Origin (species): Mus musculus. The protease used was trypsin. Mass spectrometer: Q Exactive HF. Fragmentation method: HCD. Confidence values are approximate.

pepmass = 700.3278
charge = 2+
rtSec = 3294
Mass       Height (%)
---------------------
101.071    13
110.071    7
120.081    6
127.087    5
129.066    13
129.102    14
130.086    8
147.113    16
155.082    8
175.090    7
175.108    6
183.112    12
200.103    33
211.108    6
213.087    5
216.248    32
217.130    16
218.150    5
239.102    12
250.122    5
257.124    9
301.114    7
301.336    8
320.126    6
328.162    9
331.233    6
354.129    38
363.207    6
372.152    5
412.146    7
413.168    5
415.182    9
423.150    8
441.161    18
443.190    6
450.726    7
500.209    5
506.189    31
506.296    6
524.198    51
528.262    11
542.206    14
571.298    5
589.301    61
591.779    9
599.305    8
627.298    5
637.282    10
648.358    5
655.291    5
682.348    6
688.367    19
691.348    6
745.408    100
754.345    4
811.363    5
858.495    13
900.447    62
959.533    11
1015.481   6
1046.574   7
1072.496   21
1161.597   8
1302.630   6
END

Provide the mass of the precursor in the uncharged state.
1398.641 Da. Working: subtract the proton mass 1.00728 from the m/z, then multiply by 2.

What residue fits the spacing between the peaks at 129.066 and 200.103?
gap=71.037; residue=alanine (A); residue mass=71.037

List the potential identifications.
1) AGAQGDPDVPECLK (99%)

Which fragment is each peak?
y1 147.113 | y3 363.207 | y5 589.301 | y6 688.367 | y8 900.447 | y8^2 450.726 | y9 1015.481 | y10 1072.496 | b2 129.066 | b3 200.103 | b4 328.162 | b6 500.209 | b9 811.363 | y1-18 129.102 | y1-17 130.086 | y5-18 571.298 | y11-18^2 591.779 | y12-18^2 627.298 | a2 101.071 | int. GAQ 257.124 | int. QGD 301.114 | int. AQGD 372.152

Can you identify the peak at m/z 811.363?
The m/z 811.363 peak is b9, meaning the first 9 residues (AGAQGDPDV), charge 1+.

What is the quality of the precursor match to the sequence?
The computed m/z is 700.3297; the error is therefore -2.8 ppm.